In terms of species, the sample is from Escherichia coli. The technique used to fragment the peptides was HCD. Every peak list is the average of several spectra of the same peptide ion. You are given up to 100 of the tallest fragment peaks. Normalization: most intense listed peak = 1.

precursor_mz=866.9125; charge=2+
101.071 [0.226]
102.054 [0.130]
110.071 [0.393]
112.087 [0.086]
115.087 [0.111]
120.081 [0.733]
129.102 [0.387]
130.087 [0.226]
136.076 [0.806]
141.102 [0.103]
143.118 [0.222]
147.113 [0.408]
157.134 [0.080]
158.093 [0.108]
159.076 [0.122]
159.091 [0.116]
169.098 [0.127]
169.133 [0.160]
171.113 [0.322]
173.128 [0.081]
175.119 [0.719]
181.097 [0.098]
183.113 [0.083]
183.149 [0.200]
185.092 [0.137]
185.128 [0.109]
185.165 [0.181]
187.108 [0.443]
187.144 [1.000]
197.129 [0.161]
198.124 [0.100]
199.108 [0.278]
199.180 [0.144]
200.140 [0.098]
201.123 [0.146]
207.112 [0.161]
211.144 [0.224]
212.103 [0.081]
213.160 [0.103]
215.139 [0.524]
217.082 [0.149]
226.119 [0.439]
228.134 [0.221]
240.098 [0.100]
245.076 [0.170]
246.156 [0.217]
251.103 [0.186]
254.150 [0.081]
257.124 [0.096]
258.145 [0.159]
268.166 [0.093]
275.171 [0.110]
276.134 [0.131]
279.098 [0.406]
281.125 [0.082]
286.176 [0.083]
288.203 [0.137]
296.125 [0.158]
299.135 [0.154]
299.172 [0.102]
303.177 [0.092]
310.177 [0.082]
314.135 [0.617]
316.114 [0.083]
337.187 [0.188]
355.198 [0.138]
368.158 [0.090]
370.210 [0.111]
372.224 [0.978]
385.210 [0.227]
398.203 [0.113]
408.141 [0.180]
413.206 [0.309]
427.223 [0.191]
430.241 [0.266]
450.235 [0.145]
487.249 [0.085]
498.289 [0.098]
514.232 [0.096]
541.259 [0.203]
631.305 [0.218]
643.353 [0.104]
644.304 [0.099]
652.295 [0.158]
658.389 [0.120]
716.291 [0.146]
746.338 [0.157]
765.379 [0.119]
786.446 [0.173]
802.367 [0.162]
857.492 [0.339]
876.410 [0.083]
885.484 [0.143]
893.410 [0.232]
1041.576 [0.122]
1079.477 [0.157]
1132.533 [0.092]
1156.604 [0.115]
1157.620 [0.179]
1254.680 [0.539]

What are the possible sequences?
{"IPTDVQWFDGSDPQK": 0.99}

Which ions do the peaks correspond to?
372.224 → y3
120.081 → F immonium
314.135 → internal PTD
147.113 → y1
129.102 → y1-H2O
413.206 → internal PTDV
893.410 → y8
101.071 → Q immonium
130.087 → y1-NH3
211.144 → b2
631.305 → y6
541.259 → internal PTDVQ
183.149 → a2
427.223 → b4
258.145 → y2-NH3
296.125 → internal PTD-H2O
746.338 → y7
1079.477 → y9
355.198 → y3-NH3
159.091 → W immonium
275.171 → y2
487.249 → y4

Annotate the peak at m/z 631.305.
For m/z 631.305, the assignment is y6: the last 6 residues (GSDPQK), charge 1+.